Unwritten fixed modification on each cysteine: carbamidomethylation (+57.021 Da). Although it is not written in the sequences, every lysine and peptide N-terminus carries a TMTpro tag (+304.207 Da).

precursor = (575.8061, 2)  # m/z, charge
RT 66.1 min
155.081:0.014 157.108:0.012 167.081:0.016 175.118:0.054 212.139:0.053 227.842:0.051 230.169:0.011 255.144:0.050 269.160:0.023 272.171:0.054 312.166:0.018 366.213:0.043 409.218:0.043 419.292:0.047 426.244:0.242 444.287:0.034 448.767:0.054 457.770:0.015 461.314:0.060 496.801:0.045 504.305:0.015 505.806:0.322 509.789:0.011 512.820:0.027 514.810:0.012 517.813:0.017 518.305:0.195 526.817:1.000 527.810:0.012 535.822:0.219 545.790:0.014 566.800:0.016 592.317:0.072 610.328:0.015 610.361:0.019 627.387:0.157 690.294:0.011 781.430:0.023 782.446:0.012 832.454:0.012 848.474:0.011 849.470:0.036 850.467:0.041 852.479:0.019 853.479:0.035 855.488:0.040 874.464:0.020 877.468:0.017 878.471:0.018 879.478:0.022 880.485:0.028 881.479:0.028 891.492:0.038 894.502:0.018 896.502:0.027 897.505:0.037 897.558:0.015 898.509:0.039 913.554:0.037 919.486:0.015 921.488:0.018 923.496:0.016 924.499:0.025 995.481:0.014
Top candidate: RPS[Phospho]PGPR
How sure: secure, 99%
Close rivals: none in contention
PTMs: phosphorylation on S3
Error: -0.3 ppm
Explained intensity: 48%
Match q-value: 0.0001
Protein: Katanin p60 ATPase-containing subunit A1 (KATNA1, O75449)
Location: 107-113
Taxon: Homo sapiens
Measured neutral mass: 1149.598 Da
Peak annotations:
155.08 int. PG
157.11 y(1)-H2O
175.12 y(1)
255.14 y(2)-NH3
272.17 y(2)
312.17 y(3)-NH3
409.22 y(4)-NH3
426.24 y(4)
461.31 b(1)
526.82 parent-H3PO4++
566.80 parent-H2O++
592.32 y(6)-H3PO4
627.39 b(3)-H3PO4
690.29 y(6)

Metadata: Sample species: Homo sapiens. Experimental condition: method: TMTpro 18-plex, Orbitrap HCD MS2. Digestion protease: trypsin. Fragmented by HCD.